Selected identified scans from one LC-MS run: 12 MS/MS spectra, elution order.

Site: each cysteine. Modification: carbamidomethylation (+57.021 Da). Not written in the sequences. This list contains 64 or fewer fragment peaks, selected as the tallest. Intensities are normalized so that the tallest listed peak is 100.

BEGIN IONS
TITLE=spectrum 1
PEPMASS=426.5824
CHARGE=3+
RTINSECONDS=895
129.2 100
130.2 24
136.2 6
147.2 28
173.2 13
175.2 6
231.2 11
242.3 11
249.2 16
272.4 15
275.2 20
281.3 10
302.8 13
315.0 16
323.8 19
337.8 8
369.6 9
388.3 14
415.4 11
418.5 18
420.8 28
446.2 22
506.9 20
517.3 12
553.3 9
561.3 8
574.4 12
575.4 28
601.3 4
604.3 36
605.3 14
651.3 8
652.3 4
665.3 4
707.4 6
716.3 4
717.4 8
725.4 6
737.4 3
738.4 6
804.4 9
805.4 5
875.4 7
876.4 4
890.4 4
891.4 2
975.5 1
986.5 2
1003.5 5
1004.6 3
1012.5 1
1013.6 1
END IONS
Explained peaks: 147.2 (y1+), 275.2 (y2+), 388.3 (y3+), 517.3 (y4+), 604.3 (y5+), 302.8 (y5++), 717.4 (y6+), 804.4 (y7+), 875.4 (y8+), 1012.5 (y9+), 506.9 (y9++), 575.4 (y10++), 561.3 (b5+), 281.3 (b5++), 337.8 (b6++), 890.4 (b8+), 1003.5 (b9+), 129.2 (y1-H2O+), 986.5 (b9-NH3+), 420.8 (prec-H2O+++), 605.3 (y5+ M+1), 805.4 (y7+ M+1), 876.4 (y8+ M+1), 891.4 (b8+ M+1), 1004.6 (b9+ M+1)
Call: KHHASISELKK
Confidence in the match: very strong
Other possibilities: none
Formula: C56H96N18O16; Monoisotopic mass: 1276.7252 Da; Error: +0.2 ppm; Share of listed intensity explained: 59%; Protein match: Protein 4.1 (Epb41, P48193); Protein's organism: Mus musculus; Order taken from the database: none

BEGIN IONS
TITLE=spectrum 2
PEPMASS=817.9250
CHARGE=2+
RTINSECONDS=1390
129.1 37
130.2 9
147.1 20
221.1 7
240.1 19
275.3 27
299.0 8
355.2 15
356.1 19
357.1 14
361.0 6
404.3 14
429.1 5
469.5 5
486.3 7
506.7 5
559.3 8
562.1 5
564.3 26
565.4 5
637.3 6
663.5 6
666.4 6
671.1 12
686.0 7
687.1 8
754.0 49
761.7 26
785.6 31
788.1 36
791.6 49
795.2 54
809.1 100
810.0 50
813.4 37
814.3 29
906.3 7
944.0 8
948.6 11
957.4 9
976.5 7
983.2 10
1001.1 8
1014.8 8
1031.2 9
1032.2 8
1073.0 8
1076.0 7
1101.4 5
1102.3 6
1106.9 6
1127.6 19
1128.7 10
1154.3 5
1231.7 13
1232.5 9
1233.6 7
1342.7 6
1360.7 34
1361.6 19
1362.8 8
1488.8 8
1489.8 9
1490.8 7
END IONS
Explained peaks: 147.1 (y1+), 275.3 (y2+), 404.3 (y3+), 1231.7 (b11+), 1360.7 (b12+), 1488.8 (b13+), 129.1 (y1-H2O+), 1342.7 (b12-H2O+), 809.1 (prec-H2O++), 1361.6 (b12+ M+1), 1489.8 (b13+ M+1)
Call: EGTLMIRETAEEKK
Confidence in the match: strong
Other possibilities: none
Formula: C68H119N19O25S; Monoisotopic mass: 1633.8345 Da; Error: +0.6 ppm; Share of listed intensity explained: 28%; Protein match: Traf2 and NCK-interacting protein kinase (Tnik, P83510); Protein's organism: Mus musculus; Order taken from the database: E1-E11

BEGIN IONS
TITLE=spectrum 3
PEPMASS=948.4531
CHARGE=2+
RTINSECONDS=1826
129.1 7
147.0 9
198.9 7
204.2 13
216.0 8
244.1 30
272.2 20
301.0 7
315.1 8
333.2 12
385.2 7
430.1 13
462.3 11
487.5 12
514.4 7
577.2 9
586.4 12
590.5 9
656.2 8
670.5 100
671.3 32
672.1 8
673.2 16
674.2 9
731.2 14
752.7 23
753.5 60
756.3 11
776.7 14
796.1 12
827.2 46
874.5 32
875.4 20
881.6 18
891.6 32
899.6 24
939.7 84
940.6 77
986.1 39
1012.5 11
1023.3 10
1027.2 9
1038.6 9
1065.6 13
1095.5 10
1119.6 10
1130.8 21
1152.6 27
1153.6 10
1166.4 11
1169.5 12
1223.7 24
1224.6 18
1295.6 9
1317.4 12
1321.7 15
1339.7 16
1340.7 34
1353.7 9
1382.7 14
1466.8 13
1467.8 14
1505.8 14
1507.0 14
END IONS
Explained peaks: 147.0 (y1+), 333.2 (y3+), 462.3 (y4+), 753.5 (y6+), 881.6 (y7+), 1065.6 (y9+), 1152.6 (y10+), 1223.7 (y11+), 1466.8 (y13+), 827.2 (y15++), 891.6 (y16++), 244.1 (b2+), 301.0 (b3+), 430.1 (b4+), 673.2 (b6+), 129.1 (y1-H2O+), 315.1 (y3-H2O+), 656.2 (b6-NH3+), 216.0 (a2+), 939.7 (prec-H2O++), 674.2 (b6+ M+1), 1153.6 (y10+ M+1), 1224.6 (y11+ M+1), 1467.8 (y13+ M+1)
Call: NEGENEASLAQYKESVK
Confidence in the match: very strong
Other possibilities: none
Formula: C79H126N22O32; Monoisotopic mass: 1894.8908 Da; Error: +0.4 ppm; Share of listed intensity explained: 40%; Protein match: Small ribosomal subunit protein mS35 (Mrps35, Q8BJZ4); Protein's organism: Mus musculus; Order taken from the database: N5-E6, L9-A10, Y12-K13, S15-V16

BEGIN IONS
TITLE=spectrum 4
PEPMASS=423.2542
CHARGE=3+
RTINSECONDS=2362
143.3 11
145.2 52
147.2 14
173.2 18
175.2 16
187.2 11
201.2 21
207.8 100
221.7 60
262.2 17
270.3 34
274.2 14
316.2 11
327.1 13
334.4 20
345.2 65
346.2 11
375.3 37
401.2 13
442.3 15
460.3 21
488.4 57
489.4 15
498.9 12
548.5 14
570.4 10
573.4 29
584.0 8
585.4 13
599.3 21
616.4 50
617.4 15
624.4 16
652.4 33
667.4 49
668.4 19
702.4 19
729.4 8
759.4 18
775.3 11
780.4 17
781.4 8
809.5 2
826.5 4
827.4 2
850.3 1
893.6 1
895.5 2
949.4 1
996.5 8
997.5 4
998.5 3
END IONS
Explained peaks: 175.2 (y1+), 262.2 (y2+), 375.3 (y3+), 488.4 (y4+), 616.4 (y5+), 729.4 (y6+), 826.5 (y7+), 345.2 (b3+), 173.2 (b3++), 442.3 (b4+), 221.7 (b4++), 270.3 (b5++), 652.4 (b6+), 780.4 (b7+), 893.6 (b8+), 599.3 (y5-NH3+), 327.1 (b3-H2O+ or b6++), 489.4 (y4+ M+1), 617.4 (y5+ M+1), 781.4 (b7+ M+1), 827.4 (y7+ M+1)
Call: RSTPPLQLLSR
Confidence in the match: very strong
Other possibilities: none
Formula: C55H98N18O16; Monoisotopic mass: 1266.7408 Da; Error: -0.0 ppm; Share of listed intensity explained: 48%; Protein match: Rho guanine nucleotide exchange factor 26 (Arhgef26, D3YYY8); Protein's organism: Mus musculus; Order taken from the database: R1-T3

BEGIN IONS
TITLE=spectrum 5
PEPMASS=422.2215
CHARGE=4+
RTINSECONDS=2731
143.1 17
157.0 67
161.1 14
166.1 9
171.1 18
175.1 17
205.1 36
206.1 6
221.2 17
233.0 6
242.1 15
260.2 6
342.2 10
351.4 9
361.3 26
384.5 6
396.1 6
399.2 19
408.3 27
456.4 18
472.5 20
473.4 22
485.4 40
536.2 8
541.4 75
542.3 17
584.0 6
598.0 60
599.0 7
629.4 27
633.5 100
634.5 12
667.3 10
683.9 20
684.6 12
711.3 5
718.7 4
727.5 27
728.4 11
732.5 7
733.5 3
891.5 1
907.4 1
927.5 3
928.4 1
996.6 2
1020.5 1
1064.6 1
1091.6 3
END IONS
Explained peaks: 175.1 (y1+), 408.3 (y6++), 472.5 (y7++), 541.4 (y8++), 361.3 (y8+++), 598.0 (y9++), 633.5 (y10++), 683.9 (y11++), 456.4 (y11+++), 727.5 (y12++), 485.4 (y12+++), 233.0 (b2+), 157.0 (y1-H2O+), 927.5 (y7-NH3+), 205.1 (a2+), 399.2 (y9+++ or y3-H2O+), 928.4 (y7-NH3+ M+1)
Call: TMSTALHELRELER
Confidence in the match: very strong
Other possibilities: none
Formula: C70H120N22O24S; Monoisotopic mass: 1684.8567 Da; Error: +0.1 ppm; Share of listed intensity explained: 66%; Protein match: SLIT-ROBO Rho GTPase-activating protein 3 (Srgap3, Q812A2); Protein's organism: Mus musculus; Order taken from the database: T1-M2, L9-E13

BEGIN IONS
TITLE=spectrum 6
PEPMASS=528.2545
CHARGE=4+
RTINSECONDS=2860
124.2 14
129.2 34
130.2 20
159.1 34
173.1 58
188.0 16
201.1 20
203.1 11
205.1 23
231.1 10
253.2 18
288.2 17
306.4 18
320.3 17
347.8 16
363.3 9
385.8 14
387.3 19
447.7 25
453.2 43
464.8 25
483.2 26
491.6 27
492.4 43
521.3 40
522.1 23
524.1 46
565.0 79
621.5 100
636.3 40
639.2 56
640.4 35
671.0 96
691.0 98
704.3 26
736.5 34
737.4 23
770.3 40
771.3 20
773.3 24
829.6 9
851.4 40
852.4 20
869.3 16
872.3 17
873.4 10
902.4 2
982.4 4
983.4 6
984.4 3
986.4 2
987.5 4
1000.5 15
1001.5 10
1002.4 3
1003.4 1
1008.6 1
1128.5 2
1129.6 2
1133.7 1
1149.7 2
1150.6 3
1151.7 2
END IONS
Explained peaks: 521.3 (y4+), 636.3 (y5+), 773.3 (y6+), 387.3 (y6++), 872.3 (y7+), 1000.5 (y8+), 1128.5 (y9+), 565.0 (y9++), 621.5 (y10++), 671.0 (y11++), 447.7 (y11+++), 736.5 (y12++), 829.6 (y13++), 253.2 (b2+), 453.2 (b4+), 639.2 (b5+), 320.3 (b5++), 770.3 (b6+), 385.8 (b6++), 869.3 (b7+), 982.4 (b8+), 288.2 (y2-H2O+), 983.4 (y8-NH3+), 524.1 (prec-H2O++++), 159.1 (imm W), 771.3 (b6+ M+1), 873.4 (y7+ M+1), 984.4 (y8-NH3+ M+1), 1001.5 (y8+ M+1), 1129.6 (y9+ M+1)
Call: HDEAWMVLKQVHDTNMR
Confidence in the match: very strong
Other possibilities: none
Formula: C90H140N28O27S2; Monoisotopic mass: 2108.9884 Da; Error: +0.2 ppm; Share of listed intensity explained: 57%; Protein match: Synaptic vesicle glycoprotein 2A (Sv2a, Q9JIS5); Protein's organism: Mus musculus; Order taken from the database: H1-D2, E3-A4, T14-R17

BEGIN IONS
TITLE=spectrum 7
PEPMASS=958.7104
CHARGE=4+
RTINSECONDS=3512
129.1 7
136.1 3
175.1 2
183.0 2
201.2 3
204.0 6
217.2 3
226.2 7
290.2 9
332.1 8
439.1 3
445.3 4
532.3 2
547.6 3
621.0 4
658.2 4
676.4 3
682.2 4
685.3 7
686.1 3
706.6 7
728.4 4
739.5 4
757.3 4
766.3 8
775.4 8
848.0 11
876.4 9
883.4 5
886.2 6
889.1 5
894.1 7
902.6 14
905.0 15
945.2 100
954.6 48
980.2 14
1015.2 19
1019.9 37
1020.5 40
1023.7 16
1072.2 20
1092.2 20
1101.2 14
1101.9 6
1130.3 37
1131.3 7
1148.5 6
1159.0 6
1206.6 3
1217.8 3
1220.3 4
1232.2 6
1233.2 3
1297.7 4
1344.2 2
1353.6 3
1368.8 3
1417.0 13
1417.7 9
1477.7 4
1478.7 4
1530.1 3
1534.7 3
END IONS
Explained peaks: 175.1 (y1+), 290.2 (y4++), 621.0 (y11++), 685.3 (y12++), 980.2 (y17++), 1023.7 (y18++), 1092.2 (y19++), 1148.5 (y20++), 1417.0 (y26++), 945.2 (y26+++), 1019.9 (y28+++), 1072.2 (y30+++), 1101.2 (y31+++), 1130.3 (y32+++), 217.2 (b2+), 332.1 (b3+), 445.3 (b4+), 532.3 (b5+), 775.4 (b8+), 894.1 (b18++), 1232.2 (b24++), 902.6 (y16-H2O++), 658.2 (b7-H2O+), 757.3 (b8-H2O+), 954.6 (prec-H2O++++), 136.1 (imm Y)
Call: SEDLSSGVPKPPAASILHSHSYSDEFGPSGTDFTRR
Confidence in the match: very strong
Other possibilities: none
Formula: C166H251N47O58; Monoisotopic mass: 3830.8136 Da; Error: -0.3 ppm; Share of listed intensity explained: 63%; Protein match: Ras/Rap GTPase-activating protein SynGAP (Syngap1, F6SEU4); Protein's organism: Mus musculus; Order taken from the database: S1-E2, G7-V8, P9-K10, P11-I16, H20-D24, F26-D32, F33-R35

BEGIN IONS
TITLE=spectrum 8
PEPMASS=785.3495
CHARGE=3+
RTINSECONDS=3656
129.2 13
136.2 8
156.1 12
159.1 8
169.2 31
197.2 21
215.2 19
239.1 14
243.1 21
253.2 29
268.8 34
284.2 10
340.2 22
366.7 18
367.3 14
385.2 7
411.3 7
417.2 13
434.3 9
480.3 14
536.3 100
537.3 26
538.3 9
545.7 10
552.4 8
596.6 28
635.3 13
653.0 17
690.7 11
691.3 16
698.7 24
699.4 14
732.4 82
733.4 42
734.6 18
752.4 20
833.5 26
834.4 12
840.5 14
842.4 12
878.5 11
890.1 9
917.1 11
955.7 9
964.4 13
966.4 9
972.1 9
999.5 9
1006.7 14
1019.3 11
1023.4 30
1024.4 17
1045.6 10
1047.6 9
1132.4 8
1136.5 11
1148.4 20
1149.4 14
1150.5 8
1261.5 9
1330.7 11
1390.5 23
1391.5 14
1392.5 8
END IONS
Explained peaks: 156.1 (y1+), 253.2 (y2+), 536.3 (y5+), 268.8 (y5++), 635.3 (y6+), 732.4 (y7+), 366.7 (y7++), 833.5 (y8+), 417.2 (y8++), 964.4 (y9+), 243.1 (b2+), 411.3 (b4+), 1132.4 (b11+), 1261.5 (b12+), 1390.5 (b13+), 1047.6 (y20-H2O++), 480.3 (b5-H2O+), 752.4 (b14-H2O++), 215.2 (a2+), 340.2 (y3+ or b3+), 537.3 (y5+ M+1), 733.4 (y7+ M+1), 834.4 (y8+ M+1), 1391.5 (b13+ M+1)
Call: LEPASESSDTDEEMTPVPVSPH
Confidence in the match: very strong
Other possibilities: none
Formula: C98H152N24O41S; Monoisotopic mass: 2353.0268 Da; Error: -0.0 ppm; Share of listed intensity explained: 52%; Protein match: Translation machinery-associated protein 16 (Tma16, Q9CR02); Protein's organism: Mus musculus; Order taken from the database: L1-E2, P3-A4, S5-D11, P18-S20

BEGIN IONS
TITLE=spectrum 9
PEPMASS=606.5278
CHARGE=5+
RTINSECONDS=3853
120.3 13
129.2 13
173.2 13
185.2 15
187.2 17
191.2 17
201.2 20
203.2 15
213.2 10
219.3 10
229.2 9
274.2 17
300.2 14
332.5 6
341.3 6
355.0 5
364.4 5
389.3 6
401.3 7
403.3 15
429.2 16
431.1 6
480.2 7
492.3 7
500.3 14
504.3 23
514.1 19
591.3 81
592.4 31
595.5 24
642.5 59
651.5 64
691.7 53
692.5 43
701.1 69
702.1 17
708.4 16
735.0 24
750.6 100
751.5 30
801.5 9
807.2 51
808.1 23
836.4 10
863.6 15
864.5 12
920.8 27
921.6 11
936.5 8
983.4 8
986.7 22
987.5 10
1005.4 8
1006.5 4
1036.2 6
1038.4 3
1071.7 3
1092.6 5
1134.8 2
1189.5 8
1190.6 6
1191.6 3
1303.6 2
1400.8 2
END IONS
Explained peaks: 274.2 (y2+), 403.3 (y3+), 504.3 (y4+), 591.3 (y5+), 1005.4 (y9+), 1092.6 (y10+), 1189.5 (y11+), 595.5 (y11++), 1303.6 (y12+), 1036.2 (y19++), 364.4 (b3+), 1071.7 (b9+), 651.5 (b11++), 1400.8 (b12+), 701.1 (b12++), 750.6 (b13++), 807.2 (b14++), 863.6 (b15++), 920.8 (b16++), 592.4 (y5+ M+1), 1006.5 (y9+ M+1), 1190.6 (y11+ M+1)
Call: ILHHRSDVLETVVLINPSDEAVSTEVR
Confidence in the match: very strong
Other possibilities: none
Formula: C131H218N38O44; Monoisotopic mass: 3027.5989 Da; Error: +1.2 ppm; Share of listed intensity explained: 47%; Protein match: Microtubule-associated protein 1B (Map1b, P14873); Protein's organism: Mus musculus; Order taken from the database: I1-H3, H4-V8, E10-T11, D19-V22, V26-R27

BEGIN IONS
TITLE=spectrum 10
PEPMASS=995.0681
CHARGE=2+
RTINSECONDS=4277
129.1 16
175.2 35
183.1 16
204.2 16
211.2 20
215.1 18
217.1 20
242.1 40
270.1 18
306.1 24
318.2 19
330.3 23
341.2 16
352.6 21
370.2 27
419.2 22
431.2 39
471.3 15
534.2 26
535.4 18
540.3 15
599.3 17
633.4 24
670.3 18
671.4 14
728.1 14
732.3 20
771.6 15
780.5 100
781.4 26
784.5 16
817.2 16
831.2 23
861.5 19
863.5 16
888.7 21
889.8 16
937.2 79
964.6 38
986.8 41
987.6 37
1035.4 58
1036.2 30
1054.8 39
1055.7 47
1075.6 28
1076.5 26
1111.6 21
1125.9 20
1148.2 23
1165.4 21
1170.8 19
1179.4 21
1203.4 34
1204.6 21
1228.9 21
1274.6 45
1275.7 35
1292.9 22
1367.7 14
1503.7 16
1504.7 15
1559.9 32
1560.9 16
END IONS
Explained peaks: 175.2 (y1+), 431.2 (y3+), 633.4 (y5+), 732.3 (y6+), 888.7 (y7+), 1035.4 (y8+), 211.2 (b2+), 183.1 (a2+)
Call: IPELYKPIFRVDSQKR
Confidence in the match: very strong
Other possibilities: none
Formula: C92H149N25O24; Monoisotopic mass: 1988.1207 Da; Error: +0.5 ppm; Share of listed intensity explained: 14%; Protein match: Dedicator of cytokinesis protein 8 (Dock8, Q8C147); Protein's organism: Mus musculus; Order taken from the database: I1-P2, E3-I8, D12-S13, Q14-K15

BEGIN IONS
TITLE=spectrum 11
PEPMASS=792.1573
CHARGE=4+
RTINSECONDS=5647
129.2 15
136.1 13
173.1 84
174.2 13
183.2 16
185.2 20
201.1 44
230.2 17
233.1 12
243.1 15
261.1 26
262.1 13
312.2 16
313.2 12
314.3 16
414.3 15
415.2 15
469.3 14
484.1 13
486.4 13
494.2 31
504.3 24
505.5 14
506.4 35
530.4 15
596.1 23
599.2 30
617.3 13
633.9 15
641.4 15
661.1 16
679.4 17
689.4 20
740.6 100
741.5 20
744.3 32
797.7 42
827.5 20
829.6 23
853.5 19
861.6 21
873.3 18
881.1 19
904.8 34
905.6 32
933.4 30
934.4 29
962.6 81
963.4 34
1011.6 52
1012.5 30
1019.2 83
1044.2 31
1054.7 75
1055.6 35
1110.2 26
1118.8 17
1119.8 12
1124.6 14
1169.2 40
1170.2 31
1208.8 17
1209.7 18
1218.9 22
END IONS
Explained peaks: 827.5 (y7+), 414.3 (y7++), 1011.6 (y9+), 506.4 (y9++), 1124.6 (y10+), 740.6 (y13++), 797.7 (y14++), 861.6 (y15++), 904.8 (y16++), 962.6 (y17++), 1019.2 (y18++), 1054.7 (y19++), 1118.8 (y20++), 1169.2 (y21++), 201.1 (b2+), 314.3 (b3+), 486.4 (b5+), 617.3 (b6+), 829.6 (b8+), 599.2 (b6-H2O+), 173.1 (a2+), 1209.7 (b23-H2O++ or y22-H2O++), 1218.9 (y22++ or b23++), 1012.5 (y9+ M+1)
Call: SILGDMLVTQALDSQNPEELPSPEQLKGR
Confidence in the match: very strong
Other possibilities: none
Formula: C135H225N37O48S; Monoisotopic mass: 3164.6023 Da; Error: -0.7 ppm; Share of listed intensity explained: 53%; Protein match: 1-phosphatidylinositol 4,5-bisphosphate phosphodiesterase delta-3 (Plcd3, Q8K2J0); Protein's organism: Mus musculus; Order taken from the database: S1-I2, G4-D5, L7-V8, P17-E19, P21-S22, P23-R29

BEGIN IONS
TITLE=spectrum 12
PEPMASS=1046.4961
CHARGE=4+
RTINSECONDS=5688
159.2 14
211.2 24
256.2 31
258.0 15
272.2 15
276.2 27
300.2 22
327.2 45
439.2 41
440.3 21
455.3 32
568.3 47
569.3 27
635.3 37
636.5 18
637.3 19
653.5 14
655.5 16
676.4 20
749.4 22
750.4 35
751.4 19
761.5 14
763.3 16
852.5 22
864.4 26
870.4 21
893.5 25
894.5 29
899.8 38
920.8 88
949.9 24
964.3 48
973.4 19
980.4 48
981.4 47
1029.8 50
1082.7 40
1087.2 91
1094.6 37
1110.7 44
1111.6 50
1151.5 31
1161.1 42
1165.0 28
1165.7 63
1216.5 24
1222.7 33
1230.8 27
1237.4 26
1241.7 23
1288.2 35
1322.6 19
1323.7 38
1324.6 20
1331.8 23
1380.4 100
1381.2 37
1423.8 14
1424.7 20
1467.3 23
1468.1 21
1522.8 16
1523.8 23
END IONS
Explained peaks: 761.5 (y6+), 899.8 (y17++), 964.3 (y18++), 1029.8 (y19++), 1087.2 (y20++), 1165.0 (y22++), 1230.8 (y23++), 1288.2 (y24++), 1331.8 (y25++), 1380.4 (y26++), 920.8 (y26+++), 1423.8 (y27++), 1467.3 (y28++), 300.2 (b2+), 676.4 (b6+), 1094.6 (b10+), 1151.5 (b11+), 1424.7 (b14+), 1322.6 (y25-H2O++), 272.2 (a2+), 159.2 (imm W)
Call: WLFTGAPSSM[Oxidation]GVSSPSDMGVDMEATTPLGTQVAPTPTMRR
Confidence in the match: strong
Other possibilities: none
Formula: C178H284N48O60S4; Monoisotopic mass: 4181.9530 Da; Error: +0.5 ppm; Share of listed intensity explained: 37%; Protein match: Neurocan core protein (Ncan, P55066); Protein's organism: Mus musculus; Order taken from the database: W1-L2, F3-A6, P7-M10, G19-V20, A24-P34, T35-R40

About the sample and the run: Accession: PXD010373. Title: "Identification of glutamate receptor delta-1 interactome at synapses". The sample was prepared from Mus musculus. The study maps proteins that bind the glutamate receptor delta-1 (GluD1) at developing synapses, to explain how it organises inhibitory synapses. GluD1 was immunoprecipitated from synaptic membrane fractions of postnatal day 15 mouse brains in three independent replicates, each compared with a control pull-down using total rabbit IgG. Proteins were subjected to digestion with trypsin. Mass spectrometer: Orbitrap Fusion Lumos. Fragmentation method: HCD. Fragments were measured at unit resolution, so match them within 0.5 m/z.